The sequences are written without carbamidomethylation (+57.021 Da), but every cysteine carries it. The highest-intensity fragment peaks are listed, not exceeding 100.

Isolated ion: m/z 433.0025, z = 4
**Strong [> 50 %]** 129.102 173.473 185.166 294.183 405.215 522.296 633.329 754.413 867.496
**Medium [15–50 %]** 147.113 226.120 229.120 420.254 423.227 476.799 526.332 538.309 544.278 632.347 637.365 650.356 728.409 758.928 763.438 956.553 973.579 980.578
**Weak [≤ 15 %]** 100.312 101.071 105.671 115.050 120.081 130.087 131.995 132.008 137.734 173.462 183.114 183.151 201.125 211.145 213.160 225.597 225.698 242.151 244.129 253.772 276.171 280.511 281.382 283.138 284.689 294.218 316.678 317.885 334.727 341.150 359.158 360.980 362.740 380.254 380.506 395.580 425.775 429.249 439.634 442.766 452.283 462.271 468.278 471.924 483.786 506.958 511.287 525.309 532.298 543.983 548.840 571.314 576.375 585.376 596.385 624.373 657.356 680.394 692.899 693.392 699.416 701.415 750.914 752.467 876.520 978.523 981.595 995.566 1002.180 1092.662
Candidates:
* VIDKDGKPLLQVEFK (99%)
Modifications: none; Formula: C80H133N19O23; Monoisotopic mass: 1727.9822 Da; Error: -0.7 ppm; Cleavages seen: 13 of 14; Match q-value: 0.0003; Protein: Heat shock protein S (SJAG_01186, B6JZZ7); Order not fixed by the main ion series: G6-K7
What each peak is: 101.071 Q immonium | 120.081 F immonium | 129.102 y(1)-H2O | 130.087 y(1)-NH3 | 147.113 y(1) | 183.151 internal-PL-CO | 185.166 a(2) | 201.125 internal-ID-CO | 211.145 internal-PL | 213.160 b(2) | 229.120 internal-ID | 242.151 internal-LQ | 244.129 internal-DK | 276.171 y(2)-H2O | 294.183 y(2) | 316.678 y(5)-H2O++ | 359.158 internal-DKD | 405.215 y(3)-H2O | 423.227 y(3) | 429.249 internal-KDGK | 483.786 b(9)++ | 522.296 y(4) | 543.983 y(14)+++ | 571.314 b(5) | 632.347 y(5)-H2O | 633.329 y(5)-NH3 | 637.365 y(11)++ | 650.356 y(5) | 692.899 y(12)-NH3++ | 701.415 y(12)++ | 758.928 y(13)++ | 763.438 y(6) | 876.520 y(7) | 956.553 y(8)-NH3 | 973.579 y(8)

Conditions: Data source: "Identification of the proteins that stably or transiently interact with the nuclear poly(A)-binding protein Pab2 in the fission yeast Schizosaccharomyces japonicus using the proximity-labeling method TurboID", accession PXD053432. The analysed material came from Schizosaccharomyces japonicus. Experimental condition: material: vegetative cells; genotype: Pab2-TurboID fusion; treatment: bait: Pab2-TurboID proximity labeling; extract: streptavidin enrichment of biotinylated proteins. Proteolysis was carried out with trypsin. Spectra from Orbitrap Fusion, fragmentation method HCD.